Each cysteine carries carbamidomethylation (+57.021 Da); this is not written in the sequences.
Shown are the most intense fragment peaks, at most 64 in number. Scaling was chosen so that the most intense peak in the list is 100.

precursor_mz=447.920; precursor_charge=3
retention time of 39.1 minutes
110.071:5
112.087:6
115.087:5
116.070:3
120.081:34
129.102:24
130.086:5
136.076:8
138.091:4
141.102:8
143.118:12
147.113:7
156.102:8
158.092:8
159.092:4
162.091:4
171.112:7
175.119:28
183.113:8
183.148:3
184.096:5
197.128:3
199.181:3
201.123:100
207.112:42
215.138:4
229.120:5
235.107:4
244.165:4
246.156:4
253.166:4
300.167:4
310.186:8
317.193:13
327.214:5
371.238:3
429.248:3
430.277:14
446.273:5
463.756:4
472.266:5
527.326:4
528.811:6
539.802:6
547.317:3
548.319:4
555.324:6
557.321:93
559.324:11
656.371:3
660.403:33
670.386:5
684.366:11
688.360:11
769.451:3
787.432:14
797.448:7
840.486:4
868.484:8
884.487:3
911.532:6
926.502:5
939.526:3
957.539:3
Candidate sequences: {"DLGLRVEELAAR": 0.99}
Modified residues: none; Molecular formula: C57H100N18O19; Share of listed intensity explained: 55%
Labelled peaks:
  112.087 immonium R-NH3
  143.118 internal LG-CO
  158.092 y1-NH3
  171.112 internal LG
  175.119 y1
  201.123 a2
  229.120 b2
  246.156 y2
  300.167 y3-NH3
  317.193 y3
  327.214 internal GLR
  430.277 y4
  463.756 y8-NH3²⁺
  472.266 y8²⁺
  527.326 a5
  528.811 y9²⁺
  539.802 b10-H2O²⁺
  548.319 y10-H2O²⁺
  555.324 b5
  557.321 y10²⁺
  559.324 y5
  688.360 y6
  787.432 y7
  926.502 y8-NH3

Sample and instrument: Which fragmentation method? HCD. These are synthetic peptides, not a digest.